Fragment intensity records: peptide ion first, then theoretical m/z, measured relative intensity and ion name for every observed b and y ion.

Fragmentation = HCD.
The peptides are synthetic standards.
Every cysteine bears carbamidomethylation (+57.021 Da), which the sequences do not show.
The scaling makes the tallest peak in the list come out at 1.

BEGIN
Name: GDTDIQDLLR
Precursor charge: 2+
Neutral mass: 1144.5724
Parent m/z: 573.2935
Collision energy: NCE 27
Ion m/z,rel. int.,ion
173.056,0.14,b2
175.119,0.24,y1
274.103,0.11,b3
288.203,0.18,y2
389.130,0.20,b4
401.287,0.14,y3
487.269,0.22,y8^2+
502.214,0.17,b5
516.314,0.42,y4
644.373,1.00,y5
757.457,0.42,y6
872.484,0.32,y7
END

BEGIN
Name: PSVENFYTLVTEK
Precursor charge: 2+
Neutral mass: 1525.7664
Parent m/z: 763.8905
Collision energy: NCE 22
Ion m/z,rel. int.,ion
147.113,0.16,y1
185.092,0.46,b2
276.155,0.15,y2
284.160,0.33,b3
377.203,0.83,y3
413.203,0.59,b4
476.271,0.29,y4
527.246,0.22,b5
589.356,0.18,y5
622.314,0.02,y10^2+
671.848,0.12,y11^2+
674.314,0.27,b6
690.403,0.43,y6
715.364,0.06,y12^2+
837.378,0.12,b7
853.467,1.00,y7
938.425,0.08,b8
1000.535,0.45,y8
1051.510,0.13,b9
1114.578,0.76,y9
1150.578,0.31,b10
1243.620,0.82,y10
1251.626,0.06,b11
1342.689,0.51,y11
1380.668,0.07,b12
1429.721,0.38,y12
END

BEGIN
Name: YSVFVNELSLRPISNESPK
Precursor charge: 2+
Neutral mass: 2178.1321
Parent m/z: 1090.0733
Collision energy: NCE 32
Ion m/z,rel. int.,ion
147.113,0.19,y1
244.166,1.00,y2
251.103,0.26,b2
331.198,0.41,y3
350.171,0.22,b3
460.240,0.07,y4
497.239,0.18,b4
574.283,0.05,y5
596.308,0.04,b5
661.315,0.17,y6
670.880,0.04,y12^2+
710.351,0.02,b6
774.399,0.02,y7
792.423,0.15,y14^2+
839.393,0.06,b7
841.957,0.12,y15^2+
871.452,0.28,y8
915.491,0.29,y16^2+
965.026,0.16,y17^2+
968.494,0.01,b17^2+
1008.542,0.11,y18^2+
1027.553,0.16,y9
1039.510,0.01,b9
1140.637,0.12,y10
1227.669,0.36,y11
1308.695,0.20,b11
1340.753,0.27,y12
1469.796,0.12,y13
1518.832,0.05,b13
1583.839,0.49,y14
1605.864,0.03,b14
1682.907,0.20,y15
1719.906,0.03,b15
1829.976,0.10,y16
1848.949,0.14,b16
1935.981,0.20,b17
END

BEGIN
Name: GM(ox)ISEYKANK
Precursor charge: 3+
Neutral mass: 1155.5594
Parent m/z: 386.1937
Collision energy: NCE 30
Ion m/z,rel. int.,ion
131.081,0.02,y2^2+
147.113,0.59,y1
205.064,0.62,b2
230.648,0.03,y4^2+
261.156,0.32,y2
312.179,0.53,y5^2+
332.193,1.00,y3
413.194,0.03,b7^2+
420.217,0.84,y7^2+
460.288,0.46,y4
476.759,0.27,y8^2+
550.276,0.07,y9^2+
623.351,0.52,y5
752.394,0.30,y6
839.426,0.91,y7
END

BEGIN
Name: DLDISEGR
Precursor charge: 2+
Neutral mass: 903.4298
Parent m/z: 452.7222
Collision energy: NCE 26
Ion m/z,rel. int.,ion
175.119,0.02,y1
229.118,0.32,b2
232.140,0.08,y2
281.153,0.01,y5^2+
338.667,0.01,y6^2+
344.145,0.33,b3
361.183,0.06,y3
395.209,0.01,y7^2+
448.215,0.59,y4
457.229,0.01,b4
544.261,0.01,b5
561.299,0.35,y5
676.326,1.00,y6
789.410,0.01,y7
END

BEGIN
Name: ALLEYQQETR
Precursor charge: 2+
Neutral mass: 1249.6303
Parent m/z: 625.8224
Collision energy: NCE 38
Ion m/z,rel. int.,ion
175.119,0.24,y1
185.128,0.86,b2
276.167,0.46,y2
298.213,0.17,b3
331.167,0.01,y5^2+
405.209,0.15,y3
412.698,0.01,y6^2+
427.255,0.04,b4
533.268,0.32,y4
661.326,0.40,y5
824.390,1.00,y6
953.432,0.85,y7
1066.516,0.55,y8
1179.600,0.01,y9
END

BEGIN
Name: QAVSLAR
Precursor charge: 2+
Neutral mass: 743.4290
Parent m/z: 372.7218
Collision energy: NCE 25
Ion m/z,rel. int.,ion
175.119,0.11,y1
200.103,0.06,b2
223.640,0.03,y4^2+
246.156,0.19,y2
273.174,0.06,y5^2+
299.171,0.03,b3
359.240,0.22,y3
446.272,1.00,y4
545.341,0.54,y5
570.325,0.01,b6
616.378,0.12,y6
END

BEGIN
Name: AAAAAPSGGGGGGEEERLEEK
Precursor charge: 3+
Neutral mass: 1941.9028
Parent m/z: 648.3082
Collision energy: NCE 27
Ion m/z,rel. int.,ion
143.081,0.07,b2
147.113,0.01,y1
214.119,0.12,b3
276.155,0.02,y2
285.156,0.19,b4
356.193,0.12,b5
645.302,0.01,y12^2+
673.813,0.01,y13^2+
702.323,0.04,y14^2+
745.840,0.06,y15^2+
794.366,1.00,y16^2+
803.426,0.01,y6
829.884,0.19,y17^2+
865.403,0.10,y18^2+
900.922,0.08,y19^2+
END

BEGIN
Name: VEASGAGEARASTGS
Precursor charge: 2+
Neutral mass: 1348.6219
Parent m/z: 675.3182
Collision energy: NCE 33
Ion m/z,rel. int.,ion
106.050,0.02,y1
163.071,0.05,y2
229.118,1.00,b2
264.119,0.05,y3
300.155,0.28,b3
351.151,0.01,y4
387.187,0.05,b4
418.199,0.01,y9^2+
422.188,0.02,y5
444.209,0.03,b5
453.717,0.02,y10^2+
464.728,0.01,b10^2+
482.228,0.02,y11^2+
500.246,0.01,b11^2+
515.246,0.03,b6
525.744,0.03,y12^2+
543.762,0.01,b12^2+
561.263,0.04,y13^2+
572.267,0.02,b7
578.289,0.09,y6
625.784,0.01,y14^2+
649.326,0.27,y7
701.310,0.01,b8
778.369,0.12,y8
835.390,0.75,y9
906.428,0.25,y10
928.448,0.04,b10
963.449,0.58,y11
999.485,0.02,b11
1050.481,0.59,y12
1086.517,0.05,b12
1121.518,0.73,y13
1187.565,0.01,b13
1250.561,0.08,y14
END

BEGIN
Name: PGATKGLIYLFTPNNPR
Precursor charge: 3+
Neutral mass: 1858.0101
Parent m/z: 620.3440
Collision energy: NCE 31
Ion m/z,rel. int.,ion
155.081,0.07,b2
175.119,0.10,y1
226.119,0.07,b3
228.134,0.03,b5^2+
272.172,0.05,y2
299.159,0.26,y5^2+
349.683,0.10,y6^2+
369.729,0.05,b8^2+
451.261,0.14,b9^2+
455.261,0.06,b5
500.258,0.07,y4
507.803,0.05,b10^2+
512.283,0.03,b6
597.310,1.00,y5
625.367,0.09,b7
698.358,0.42,y6
737.409,0.07,b14^2+
738.451,0.18,b8
817.457,0.05,y14^2+
845.426,0.64,y7
901.514,0.24,b9
958.510,0.13,y8
1014.598,0.15,b10
1121.574,0.06,y9
1161.667,0.03,b11
END